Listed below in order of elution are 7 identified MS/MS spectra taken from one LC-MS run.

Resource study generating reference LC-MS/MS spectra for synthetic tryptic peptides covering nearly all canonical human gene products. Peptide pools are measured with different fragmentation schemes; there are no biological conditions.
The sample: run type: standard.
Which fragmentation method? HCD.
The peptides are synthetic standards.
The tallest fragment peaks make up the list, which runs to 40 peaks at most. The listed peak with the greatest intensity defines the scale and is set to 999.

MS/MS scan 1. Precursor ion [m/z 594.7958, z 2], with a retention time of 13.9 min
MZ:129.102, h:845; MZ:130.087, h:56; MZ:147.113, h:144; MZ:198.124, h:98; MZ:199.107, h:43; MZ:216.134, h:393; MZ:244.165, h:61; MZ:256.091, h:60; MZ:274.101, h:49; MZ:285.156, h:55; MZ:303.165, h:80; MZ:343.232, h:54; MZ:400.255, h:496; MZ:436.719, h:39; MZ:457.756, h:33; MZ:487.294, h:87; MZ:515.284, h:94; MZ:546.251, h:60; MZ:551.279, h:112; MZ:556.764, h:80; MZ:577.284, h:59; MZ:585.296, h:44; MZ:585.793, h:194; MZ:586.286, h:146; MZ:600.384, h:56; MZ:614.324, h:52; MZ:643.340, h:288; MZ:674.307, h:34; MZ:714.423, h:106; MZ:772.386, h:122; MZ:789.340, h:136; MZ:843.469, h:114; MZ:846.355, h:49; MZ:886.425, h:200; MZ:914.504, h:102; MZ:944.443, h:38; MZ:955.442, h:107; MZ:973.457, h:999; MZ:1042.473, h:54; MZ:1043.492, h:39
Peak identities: 147.113: y1 +K, 343.232: y3 +PV, 400.255: y4 +G, 515.284: y5 +D, 643.340: y7 +GA, 772.386: y8 +E, 886.425: y9 +N, 973.457: y10 +S, 551.279: y11^2 +K, 216.134: b2 +SK, 303.165: b3 +S, 546.251: b5 +NE, 674.307: b7 +GA, 789.340: b8 +D, 846.355: b9 +G, 1042.473: b11 +PV, 129.102: y1-H2O, 130.087: y1-NH3, 955.442: y10-H2O, 198.124: b2-H2O, 199.107: b2-NH3, 285.156: b3-H2O, 585.793: precursor-H2O^2, 586.286: precursor-NH3^2
Best hit: SKSNEGADGPVK (0.99)
Mods: none | Formula: C48H81N15O20 | Intensity explained: 83% | Order taken from the database: G6-A7, P10-V11

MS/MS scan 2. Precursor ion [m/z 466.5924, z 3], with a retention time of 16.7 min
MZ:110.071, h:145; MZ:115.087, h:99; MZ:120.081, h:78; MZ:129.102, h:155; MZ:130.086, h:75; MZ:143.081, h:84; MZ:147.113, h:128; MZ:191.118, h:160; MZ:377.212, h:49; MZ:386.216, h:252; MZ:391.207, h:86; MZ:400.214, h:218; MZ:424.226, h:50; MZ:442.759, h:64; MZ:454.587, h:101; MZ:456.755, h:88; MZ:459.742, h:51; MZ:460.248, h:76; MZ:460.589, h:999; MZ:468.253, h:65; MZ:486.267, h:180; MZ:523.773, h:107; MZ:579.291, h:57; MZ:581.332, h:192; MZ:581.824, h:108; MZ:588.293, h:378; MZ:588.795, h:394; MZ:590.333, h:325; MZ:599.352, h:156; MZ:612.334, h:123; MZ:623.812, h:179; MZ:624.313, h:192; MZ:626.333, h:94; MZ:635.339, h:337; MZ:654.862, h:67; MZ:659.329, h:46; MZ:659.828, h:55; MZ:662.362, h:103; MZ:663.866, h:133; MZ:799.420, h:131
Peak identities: 147.113: y1 +K, 486.267: y4 +TTH, 599.352: y5 +L, 590.333: y10^2, 663.866: y11^2 +F, 662.362: b6, 799.420: b7 +H, 400.214: b7^2, 456.755: b8^2 +L, 626.333: b11^2 +TTH, 129.102: y1-H2O, 130.086: y1-NH3, 468.253: y4-H2O, 581.824: y10-NH3^2, 654.862: y11-H2O^2, 391.207: b7-H2O^2, 191.118: a2, 460.589: precursor-H2O^3, 110.071: H immonium, 120.081: F immonium
Best hit: AFSRISHLTTHK (0.99)
Mods: none | Formula: C62H100N20O17 | Intensity explained: 55% | Order taken from the database: S3-S6, T9-H11

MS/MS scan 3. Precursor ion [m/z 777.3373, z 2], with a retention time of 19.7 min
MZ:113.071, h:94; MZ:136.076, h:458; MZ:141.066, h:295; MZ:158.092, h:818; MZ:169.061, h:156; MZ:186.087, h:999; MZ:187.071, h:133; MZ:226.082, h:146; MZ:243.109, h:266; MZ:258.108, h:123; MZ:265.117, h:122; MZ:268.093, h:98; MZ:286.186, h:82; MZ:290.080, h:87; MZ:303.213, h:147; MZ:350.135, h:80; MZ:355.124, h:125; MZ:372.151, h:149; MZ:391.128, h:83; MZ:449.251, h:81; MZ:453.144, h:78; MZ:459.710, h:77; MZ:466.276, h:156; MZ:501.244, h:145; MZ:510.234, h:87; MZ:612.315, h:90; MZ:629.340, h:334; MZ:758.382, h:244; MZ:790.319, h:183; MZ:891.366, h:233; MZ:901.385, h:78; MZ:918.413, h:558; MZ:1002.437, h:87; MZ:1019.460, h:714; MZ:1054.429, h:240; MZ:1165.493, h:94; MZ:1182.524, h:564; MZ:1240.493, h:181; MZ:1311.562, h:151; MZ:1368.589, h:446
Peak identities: 303.213: y2 +RK, 466.276: y3 +Y, 629.340: y4 +Y, 758.382: y5 +E, 918.413: y6 +C(cam), 459.710: y6^2, 1019.460: y7 +T, 510.234: y7^2, 1182.524: y8 +Y, 1311.562: y9 +E, 1368.589: y10 +G, 186.087: b2 +NA, 243.109: b3 +G, 372.151: b4 +E, 286.186: y2-NH3, 449.251: y3-NH3, 612.315: y4-NH3, 901.385: y6-NH3, 1002.437: y7-NH3, 1165.493: y8-NH3, 169.061: b2-NH3, 226.082: b3-NH3, 355.124: b4-NH3, 158.092: a2, 187.071: int(GE), 258.108: int(AGE), 265.117: int(YT), 290.080: int(C(cam)E), 350.135: int(GEY), 391.128: int(TC(cam)E), 453.144: int(C(cam)EY), 136.076: Y immonium
Best hit: NAGEYTC(cam)EYYRK (0.99)
Mods: carbamidomethylation on C7 | Formula: C67H96N18O23S | Intensity explained: 84% | Order taken from the database: N1-A2, R11-K12

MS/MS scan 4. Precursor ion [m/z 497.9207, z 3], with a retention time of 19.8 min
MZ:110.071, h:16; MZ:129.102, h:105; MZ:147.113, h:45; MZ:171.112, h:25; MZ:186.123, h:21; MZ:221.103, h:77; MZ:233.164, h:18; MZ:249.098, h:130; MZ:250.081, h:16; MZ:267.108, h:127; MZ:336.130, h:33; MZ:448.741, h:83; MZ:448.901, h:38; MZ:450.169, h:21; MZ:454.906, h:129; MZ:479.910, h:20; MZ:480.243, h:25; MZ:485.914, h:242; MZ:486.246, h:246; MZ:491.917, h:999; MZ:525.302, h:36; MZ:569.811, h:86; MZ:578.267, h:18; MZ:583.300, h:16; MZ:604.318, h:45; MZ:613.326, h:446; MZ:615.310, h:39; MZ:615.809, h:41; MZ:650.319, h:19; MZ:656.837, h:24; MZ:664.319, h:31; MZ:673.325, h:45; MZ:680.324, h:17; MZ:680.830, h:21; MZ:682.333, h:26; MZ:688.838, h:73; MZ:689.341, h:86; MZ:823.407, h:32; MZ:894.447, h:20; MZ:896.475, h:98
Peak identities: 147.113: y1 +K, 896.475: y6, 448.741: y6^2, 569.811: y9^2 +GGK, 613.326: y10^2 +S, 454.906: y11^3 +H, 267.108: b2 +EH, 673.325: b11^2, 129.102: y1-H2O, 604.318: y10-H2O^2, 249.098: b2-H2O, 336.130: b3-H2O, 450.169: b5-H2O, 578.267: b6-H2O, 664.319: b11-H2O^2, 491.917: precursor-H2O^3, 186.123: int(GK), 110.071: H immonium
Best hit: EHSGGKPFRWYK (0.90)
Mods: none | Formula: C70H98N20O17 | Intensity explained: 68% | Order taken from the database: G4-K6, P7-Y11

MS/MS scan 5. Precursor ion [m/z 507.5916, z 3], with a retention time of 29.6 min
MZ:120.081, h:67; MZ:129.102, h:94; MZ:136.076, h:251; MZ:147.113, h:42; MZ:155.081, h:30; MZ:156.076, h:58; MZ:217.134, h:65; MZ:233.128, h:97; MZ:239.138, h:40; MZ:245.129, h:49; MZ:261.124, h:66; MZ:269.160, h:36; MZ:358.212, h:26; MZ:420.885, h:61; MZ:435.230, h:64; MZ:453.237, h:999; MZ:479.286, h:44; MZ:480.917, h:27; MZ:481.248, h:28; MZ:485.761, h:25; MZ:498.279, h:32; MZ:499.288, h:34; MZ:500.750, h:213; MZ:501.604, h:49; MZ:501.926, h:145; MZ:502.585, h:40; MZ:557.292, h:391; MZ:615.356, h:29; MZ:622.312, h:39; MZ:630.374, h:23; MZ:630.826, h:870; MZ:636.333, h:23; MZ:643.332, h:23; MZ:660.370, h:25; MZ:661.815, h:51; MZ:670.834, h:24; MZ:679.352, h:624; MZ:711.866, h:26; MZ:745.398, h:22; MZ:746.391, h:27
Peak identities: 435.230: y7^2, 500.750: y8^2 +M, 557.292: y9^2 +L, 630.826: y10^2 +F, 420.885: y10^3, 679.352: y11^2 +P, 453.237: y11^3, 261.124: b2 +YP, 622.312: y10-NH3^2, 670.834: y11-NH3^2, 233.128: a2, 217.134: int(PF-CO), 245.129: int(PF), 358.212: int(PFL), 120.081: F immonium, 136.076: Y immonium
Best hit: YPFLMHRGLC(cam)AR (0.90)
Mods: carbamidomethylation on C10 | Formula: C68H105N21O15S2 | Intensity explained: 80% | Order taken from the database: H6-R12

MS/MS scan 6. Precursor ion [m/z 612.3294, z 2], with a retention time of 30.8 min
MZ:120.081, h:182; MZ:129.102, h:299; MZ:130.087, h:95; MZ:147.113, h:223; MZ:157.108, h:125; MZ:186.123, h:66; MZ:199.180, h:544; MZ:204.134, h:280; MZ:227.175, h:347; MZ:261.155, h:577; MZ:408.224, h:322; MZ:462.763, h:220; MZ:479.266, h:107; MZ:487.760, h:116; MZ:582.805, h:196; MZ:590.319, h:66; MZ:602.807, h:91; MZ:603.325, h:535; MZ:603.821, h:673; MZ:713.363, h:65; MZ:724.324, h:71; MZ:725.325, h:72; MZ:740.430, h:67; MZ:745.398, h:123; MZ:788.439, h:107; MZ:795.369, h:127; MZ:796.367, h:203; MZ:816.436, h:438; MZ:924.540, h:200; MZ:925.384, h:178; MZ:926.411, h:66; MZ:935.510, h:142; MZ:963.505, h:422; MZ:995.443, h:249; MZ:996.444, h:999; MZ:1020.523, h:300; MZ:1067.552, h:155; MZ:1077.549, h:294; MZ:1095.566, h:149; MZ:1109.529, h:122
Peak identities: 147.113: y1 +K, 204.134: y2 +G, 261.155: y3 +G, 408.224: y4 +F, 479.266: y5 +A, 713.363: y7 +SF, 1067.552: y11, 745.398: b7, 816.436: b8 +A, 963.505: b9 +F, 1020.523: b10 +G, 1077.549: b11 +G, 129.102: y1-H2O, 130.087: y1-NH3, 186.123: y2-H2O, 788.439: a8, 935.510: a9, 603.325: precursor-H2O^2, 603.821: precursor-NH3^2, 120.081: F immonium
Best hit: RPTGVSFAFGGK (0.99)
Mods: none | Formula: C56H86N16O15 | Intensity explained: 56% | Order taken from the database: P2-V5, S6-F7

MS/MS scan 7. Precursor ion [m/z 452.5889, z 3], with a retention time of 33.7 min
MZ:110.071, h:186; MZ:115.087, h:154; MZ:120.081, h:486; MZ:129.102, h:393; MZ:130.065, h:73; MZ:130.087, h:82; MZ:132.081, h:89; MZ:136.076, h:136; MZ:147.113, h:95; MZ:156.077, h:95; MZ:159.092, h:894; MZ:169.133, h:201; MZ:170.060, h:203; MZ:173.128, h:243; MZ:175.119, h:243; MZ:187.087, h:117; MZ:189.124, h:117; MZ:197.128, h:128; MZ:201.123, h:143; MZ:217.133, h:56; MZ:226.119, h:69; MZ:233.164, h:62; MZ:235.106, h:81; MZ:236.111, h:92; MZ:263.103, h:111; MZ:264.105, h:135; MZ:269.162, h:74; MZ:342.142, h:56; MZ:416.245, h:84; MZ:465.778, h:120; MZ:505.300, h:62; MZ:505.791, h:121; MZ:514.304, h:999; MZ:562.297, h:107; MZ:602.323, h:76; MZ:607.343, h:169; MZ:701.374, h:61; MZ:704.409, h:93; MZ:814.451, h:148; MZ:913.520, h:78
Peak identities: 175.119: y1 +R, 562.297: y5, 416.245: y7^2 +LR, 465.778: y8^2 +V, 514.304: y9^2 +P, 607.343: y10^2 +W, 701.374: y6-NH3, 814.451: y7-NH3, 913.520: y8-NH3, 505.300: y9-H2O^2, 505.791: y9-NH3^2, 115.087: a2, 169.133: int(PV-CO), 197.128: int(PV), 159.092: W immonium
Best hit: AAWPVLRSVNSR (0.99)
Mods: none | Formula: C60H98N20O16 | Intensity explained: 51% | Order taken from the database: L6-R7, S8-S11